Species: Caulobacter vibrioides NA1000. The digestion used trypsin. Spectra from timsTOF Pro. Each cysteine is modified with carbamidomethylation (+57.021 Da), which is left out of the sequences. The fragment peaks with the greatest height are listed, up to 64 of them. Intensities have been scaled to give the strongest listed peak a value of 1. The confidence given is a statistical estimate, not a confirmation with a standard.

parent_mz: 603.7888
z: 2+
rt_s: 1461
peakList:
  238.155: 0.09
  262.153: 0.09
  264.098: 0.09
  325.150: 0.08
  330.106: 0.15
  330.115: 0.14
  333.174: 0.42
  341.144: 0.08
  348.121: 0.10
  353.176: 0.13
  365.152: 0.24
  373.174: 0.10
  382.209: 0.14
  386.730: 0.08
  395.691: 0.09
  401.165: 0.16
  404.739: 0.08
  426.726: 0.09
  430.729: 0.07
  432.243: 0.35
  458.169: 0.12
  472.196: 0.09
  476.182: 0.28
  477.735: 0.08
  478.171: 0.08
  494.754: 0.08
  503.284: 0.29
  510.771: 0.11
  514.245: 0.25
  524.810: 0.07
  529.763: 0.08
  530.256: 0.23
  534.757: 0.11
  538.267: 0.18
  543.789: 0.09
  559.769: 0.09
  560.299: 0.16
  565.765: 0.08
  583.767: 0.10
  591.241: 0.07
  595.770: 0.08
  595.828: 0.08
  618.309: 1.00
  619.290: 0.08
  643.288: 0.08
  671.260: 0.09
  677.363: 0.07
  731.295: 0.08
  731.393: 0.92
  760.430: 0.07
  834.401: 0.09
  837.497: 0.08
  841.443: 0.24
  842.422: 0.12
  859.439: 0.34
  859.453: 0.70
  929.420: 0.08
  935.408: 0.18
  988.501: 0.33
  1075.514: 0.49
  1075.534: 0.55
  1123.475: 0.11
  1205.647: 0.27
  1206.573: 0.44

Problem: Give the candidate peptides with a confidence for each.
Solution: MSEQLDAVDAK [99%]

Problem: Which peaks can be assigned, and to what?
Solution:
ion	m/z
b3-H2O	330.115
y3	333.174
b3	348.121
internal-DAVD	401.165
y4	432.243
b4-H2O	458.169
b4	476.182
y9^2	494.754
y5	503.284
y10-NH3^2	529.763
y10^2	538.267
y6	618.309
y7	731.393
y8-H2O	841.443
y8-NH3	842.422
y8	859.453
y9	988.501
y10	1075.534
precursor	1206.573

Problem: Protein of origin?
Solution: Lrp-family transcriptional regulator (CCNA_03281, A0A0H3CCW8), residues 1 to 11.

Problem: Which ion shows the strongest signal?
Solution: That peak, m/z 618.309, is y6: the last 6 residues (DAVDAK), charge 1+.

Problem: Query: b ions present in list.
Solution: b3 and b4.